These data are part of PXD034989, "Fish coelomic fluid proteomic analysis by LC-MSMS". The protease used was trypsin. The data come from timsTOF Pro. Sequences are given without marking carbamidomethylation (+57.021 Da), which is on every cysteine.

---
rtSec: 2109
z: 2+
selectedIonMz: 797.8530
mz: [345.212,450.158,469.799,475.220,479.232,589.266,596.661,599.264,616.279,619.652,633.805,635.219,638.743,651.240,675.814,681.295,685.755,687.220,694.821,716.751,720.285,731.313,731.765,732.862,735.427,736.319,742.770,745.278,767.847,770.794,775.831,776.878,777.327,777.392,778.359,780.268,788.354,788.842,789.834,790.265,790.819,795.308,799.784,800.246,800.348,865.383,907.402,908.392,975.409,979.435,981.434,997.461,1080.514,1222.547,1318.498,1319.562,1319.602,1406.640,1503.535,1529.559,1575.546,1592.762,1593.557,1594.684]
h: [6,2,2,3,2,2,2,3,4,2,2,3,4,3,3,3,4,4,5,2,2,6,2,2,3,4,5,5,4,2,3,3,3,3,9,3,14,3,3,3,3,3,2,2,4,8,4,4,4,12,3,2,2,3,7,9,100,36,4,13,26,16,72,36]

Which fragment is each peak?
345.212 y3; 616.279 b7; 694.821 y13-H2O++; 778.359 y6; 788.842 p-H2O++; 865.383 y7; 979.435 y8; 1222.547 y11; 1319.602 y12; 1406.640 y13

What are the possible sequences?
{"GMSPGSVNSCCIPTK": "99%"}

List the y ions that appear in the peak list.
y3, y6, y7, y8, y11, y12 and y13.

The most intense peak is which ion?
m/z 1319.602 is labelled y12, which refers to the last 12 residues (PGSVNSCCIPTK), charge 1+.

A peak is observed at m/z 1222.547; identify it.
m/z 1222.547 is assigned as y11, that is, the last 11 residues (GSVNSCCIPTK), charge 1+.

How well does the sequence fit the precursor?
Theoretical m/z 797.8547; mass error -2.2 ppm.